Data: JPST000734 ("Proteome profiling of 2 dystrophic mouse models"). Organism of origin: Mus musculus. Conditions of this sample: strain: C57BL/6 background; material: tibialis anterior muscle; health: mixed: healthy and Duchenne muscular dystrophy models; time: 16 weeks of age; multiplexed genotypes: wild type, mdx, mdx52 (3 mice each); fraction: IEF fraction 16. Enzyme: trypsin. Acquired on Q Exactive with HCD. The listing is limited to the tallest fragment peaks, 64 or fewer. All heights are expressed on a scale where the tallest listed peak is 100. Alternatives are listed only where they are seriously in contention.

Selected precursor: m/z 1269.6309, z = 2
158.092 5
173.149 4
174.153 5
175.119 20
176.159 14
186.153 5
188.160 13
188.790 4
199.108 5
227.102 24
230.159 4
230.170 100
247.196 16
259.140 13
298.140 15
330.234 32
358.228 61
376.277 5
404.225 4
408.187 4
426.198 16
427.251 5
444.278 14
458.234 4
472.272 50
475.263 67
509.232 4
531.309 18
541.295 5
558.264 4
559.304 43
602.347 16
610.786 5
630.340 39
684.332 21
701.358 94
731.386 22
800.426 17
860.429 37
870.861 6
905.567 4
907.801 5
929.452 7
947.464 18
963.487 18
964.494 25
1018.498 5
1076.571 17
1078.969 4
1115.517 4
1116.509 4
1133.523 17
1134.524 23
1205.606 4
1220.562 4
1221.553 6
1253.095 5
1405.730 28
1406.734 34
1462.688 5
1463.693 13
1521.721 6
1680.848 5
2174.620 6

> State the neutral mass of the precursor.
The expression (m/z − 1.00728) × 2 evaluates to 2537.247 Da.

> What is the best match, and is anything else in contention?
[+229.1629]-QNSATESADSIEIYVPEAQTR - secure

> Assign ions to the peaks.
230.170  tag ion
701.358  y6
475.263  y4
358.228  b1
472.272  b2
559.304  b3
630.340  b4
860.429  b6
1406.734  y12 13C
330.234  a1
1405.730  y12
227.102  internal PE
1134.524  b9 13C
731.386  b5
684.332  y6-17
175.119  y1
947.464  b7
531.309  a3
963.487  y8
1076.571  y9
1133.523  b9
800.426  y7
602.347  a4
426.198  internal PEAQ
298.140  internal PEA
444.278  a2
259.140  y2-17
929.452  b7-18
199.108  internal PE-28
1018.498  b8
1462.688  b12
541.295  b3-18
158.092  y1-17
1205.606  y10
1116.509  b9-17
1220.562  b10
404.225  y3
1115.517  b9-18
458.234  y4-17

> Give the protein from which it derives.
Disks large-associated protein 4 (Dlgap4, B1AZP2), residues 971 to 991.

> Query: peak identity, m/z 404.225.
What appears at m/z 404.225 is y3, namely the last 3 residues (QTR), charge 1+.